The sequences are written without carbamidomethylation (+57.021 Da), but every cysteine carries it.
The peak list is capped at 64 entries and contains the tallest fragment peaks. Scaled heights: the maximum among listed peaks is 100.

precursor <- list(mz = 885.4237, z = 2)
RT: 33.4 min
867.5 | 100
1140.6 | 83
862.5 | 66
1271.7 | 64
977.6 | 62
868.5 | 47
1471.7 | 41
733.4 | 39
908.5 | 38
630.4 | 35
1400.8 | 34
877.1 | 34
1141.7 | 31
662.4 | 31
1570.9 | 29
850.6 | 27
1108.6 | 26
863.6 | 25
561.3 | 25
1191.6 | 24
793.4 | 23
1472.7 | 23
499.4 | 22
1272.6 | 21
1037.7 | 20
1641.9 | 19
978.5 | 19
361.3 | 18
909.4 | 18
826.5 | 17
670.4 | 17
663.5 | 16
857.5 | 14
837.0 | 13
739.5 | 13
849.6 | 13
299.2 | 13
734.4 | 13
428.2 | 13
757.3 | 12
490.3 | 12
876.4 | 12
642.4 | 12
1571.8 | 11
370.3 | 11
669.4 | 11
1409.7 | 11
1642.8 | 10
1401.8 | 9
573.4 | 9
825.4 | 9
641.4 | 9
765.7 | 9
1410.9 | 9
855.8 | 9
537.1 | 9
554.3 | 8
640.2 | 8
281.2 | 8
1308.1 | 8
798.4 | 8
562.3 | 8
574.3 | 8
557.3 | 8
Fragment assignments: 281.2 b3-H2O; 299.2 b3; 361.3 y3; 370.3 b4; 490.3 y4; 499.4 b5; 561.3 y5; 562.3 y5 M+1; 630.4 b6; 662.4 y6; 663.5 y6 M+1; 733.4 y7; 734.4 y7 M+1; 793.4 b7; 862.5 y8; 863.6 y8 M+1; 876.4 parent-H2O++; 908.5 b8; 909.4 b8 M+1; 977.6 y9; 978.5 y9 M+1; 1108.6 b10; 1140.6 y10; 1141.7 y10 M+1; 1191.6 b11-H2O; 1271.7 y11; 1272.6 y11 M+1; 1400.8 y12; 1401.8 y12 M+1; 1409.7 b13; 1410.9 b13 M+1; 1471.7 y13; 1472.7 y13 M+1; 1570.9 y14; 1571.8 y14 M+1; 1641.9 y15; 1642.8 y15 M+1
Top candidate: KAVAEMYDEATAESVR
Confidence in the match: high, 99%
Chemical formula: C74H120N20O28S | Calculated monoisotopic mass: 1768.8302 Da | Error: +1.5 ppm | Intensity explained: 67% | Bonds covered: 13 of 15 | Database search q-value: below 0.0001 | Observed mass: 1768.833 Da | Residues the ladder does not order: S14-R16

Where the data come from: The sample is from Cutibacterium granulosum DSM 20700. The digest was prepared with trypsin. Spectra were acquired by CID fragmentation; the instrument was Orbitrap Fusion Lumos. MS2 resolution: low (0.5 m/z tolerance).